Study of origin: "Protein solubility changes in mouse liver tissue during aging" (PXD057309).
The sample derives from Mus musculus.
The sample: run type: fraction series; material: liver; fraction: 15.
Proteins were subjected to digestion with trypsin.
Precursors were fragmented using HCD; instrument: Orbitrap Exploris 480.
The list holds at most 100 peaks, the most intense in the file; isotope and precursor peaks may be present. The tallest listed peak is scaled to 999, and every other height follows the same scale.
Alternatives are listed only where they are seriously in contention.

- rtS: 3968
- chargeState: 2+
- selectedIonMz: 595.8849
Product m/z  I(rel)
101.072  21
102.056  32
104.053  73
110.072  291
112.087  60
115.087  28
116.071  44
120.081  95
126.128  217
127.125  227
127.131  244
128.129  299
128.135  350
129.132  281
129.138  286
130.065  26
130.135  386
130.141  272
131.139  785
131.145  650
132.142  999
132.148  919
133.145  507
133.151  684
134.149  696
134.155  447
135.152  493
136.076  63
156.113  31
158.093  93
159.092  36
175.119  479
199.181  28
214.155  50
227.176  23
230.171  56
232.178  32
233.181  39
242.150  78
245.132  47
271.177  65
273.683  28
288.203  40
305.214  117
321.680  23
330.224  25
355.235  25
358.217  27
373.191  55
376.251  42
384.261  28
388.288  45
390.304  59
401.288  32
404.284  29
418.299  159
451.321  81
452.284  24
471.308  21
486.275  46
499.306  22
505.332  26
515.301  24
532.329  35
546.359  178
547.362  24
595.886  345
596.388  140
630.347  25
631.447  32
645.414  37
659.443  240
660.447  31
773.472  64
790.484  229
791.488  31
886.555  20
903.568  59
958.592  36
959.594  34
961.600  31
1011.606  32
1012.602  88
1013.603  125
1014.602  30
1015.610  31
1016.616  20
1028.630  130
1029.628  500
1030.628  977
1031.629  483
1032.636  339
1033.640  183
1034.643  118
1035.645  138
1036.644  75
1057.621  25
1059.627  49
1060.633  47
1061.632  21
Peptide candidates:
1. (+304.21)-IQIMLLR (confident)
PTMs: a TMTpro tag on the N-terminus; Calculated monoisotopic mass: 1189.7541 Da; Precursor mass error: +0.9 ppm; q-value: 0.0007; Protein: Protein EFR3 homolog A (Efr3a, Q8BG67); Protein's organism: Mus musculus; Neutral mass: 1189.755 Da; Residues the ladder does not order: none
Fragment ions: y1 175.119, y2 288.203, y3 401.288, y4 532.329, y5 645.414, y6 773.472, b1 418.299, b2 546.359, b3 659.443, b4 790.484, b5 903.568, y1-NH3 158.093, y2-NH3 271.177, y3-NH3 384.261, y4-NH3 515.301, a1 390.304, a3 631.447, precursor++ 595.886, internal IML 358.217, internal QIM 373.191, internal QIML 486.275, imm(Q) 101.072, imm(M) 104.053, imm(R-NH3) 112.087, cleaved tag 305.214, tag reporter 126.128, tag reporter 127.125, tag reporter 127.131, tag reporter 128.129, tag reporter 128.135, tag reporter 129.132, tag reporter 129.138, tag reporter 130.135, tag reporter 130.141, tag reporter 131.139, tag reporter 131.145, tag reporter 132.142, tag reporter 132.148, tag reporter 133.145, tag reporter 133.151, tag reporter 134.149, tag reporter 134.155, tag reporter 135.152, b2 13C 547.362, precursor++ 13C 596.388, b3 13C 660.447, b4 13C 791.488